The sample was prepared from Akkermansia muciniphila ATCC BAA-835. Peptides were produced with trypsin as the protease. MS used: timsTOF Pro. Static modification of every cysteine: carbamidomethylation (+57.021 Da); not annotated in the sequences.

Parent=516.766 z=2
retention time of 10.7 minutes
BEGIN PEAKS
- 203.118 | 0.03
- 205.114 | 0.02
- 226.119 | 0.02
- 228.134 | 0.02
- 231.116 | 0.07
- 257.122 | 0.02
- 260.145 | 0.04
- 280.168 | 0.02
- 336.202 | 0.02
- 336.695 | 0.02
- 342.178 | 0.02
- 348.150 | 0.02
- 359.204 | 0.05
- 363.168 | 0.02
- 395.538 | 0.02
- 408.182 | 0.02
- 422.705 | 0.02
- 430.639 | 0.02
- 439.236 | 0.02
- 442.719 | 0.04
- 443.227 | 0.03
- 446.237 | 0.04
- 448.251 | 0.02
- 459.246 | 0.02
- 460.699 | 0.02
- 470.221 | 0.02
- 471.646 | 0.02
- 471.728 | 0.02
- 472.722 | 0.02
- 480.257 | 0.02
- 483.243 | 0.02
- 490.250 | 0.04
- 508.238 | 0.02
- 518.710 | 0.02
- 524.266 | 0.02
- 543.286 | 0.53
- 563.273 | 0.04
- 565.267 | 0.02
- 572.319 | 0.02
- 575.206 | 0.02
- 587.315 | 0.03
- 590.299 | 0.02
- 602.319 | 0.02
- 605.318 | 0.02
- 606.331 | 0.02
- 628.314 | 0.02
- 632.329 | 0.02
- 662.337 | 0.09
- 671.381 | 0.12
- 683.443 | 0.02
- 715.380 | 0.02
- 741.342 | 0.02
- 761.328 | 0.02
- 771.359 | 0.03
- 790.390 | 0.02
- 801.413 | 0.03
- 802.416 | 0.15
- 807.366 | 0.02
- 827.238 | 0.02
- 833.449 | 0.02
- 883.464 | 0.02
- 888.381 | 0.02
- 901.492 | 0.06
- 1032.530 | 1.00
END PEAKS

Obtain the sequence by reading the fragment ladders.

Since the precursor at m/z 516.766 has charge 2+, its neutral mass is 1031.517 Da.

y series | from C-terminus | start H2O + H+ (19.018):
y 359.204: +340.186 = a gap, not read here
y 446.237: +87.033 = S
y 543.286: +97.049 = P
y 671.381: +128.095 = K
y 802.416: +131.035 = M
y 901.492: +99.076 = V
Subtracting the last y ion from MH+: 131.03 = M

b-ion series, N-terminus onward, starting at 1.007 (a proton):
b2 231.116: +230.109 = a gap that could be E + T, or M + V
b4 490.250: +259.134 = a gap that could be K + M
b5 587.315: +97.065 = P

These singly charged ions give only part of the sequence: MVMKPS<340.186>.

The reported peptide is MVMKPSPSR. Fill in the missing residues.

PSR weighs 340.186, for the gap of 340.186.
Whole peptide: calculated 1031.526 Da, measured 1031.517.

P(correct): 99%
Interpreted peaks: 359.204 y3, 446.237 y4, 543.286 y5, 671.381 y6, 336.202 y6^2, 802.416 y7, 901.492 y8, 231.116 b2, 490.250 b4, 587.315 b5, 342.178 y3-NH3, 203.118 a2, 1032.530 parent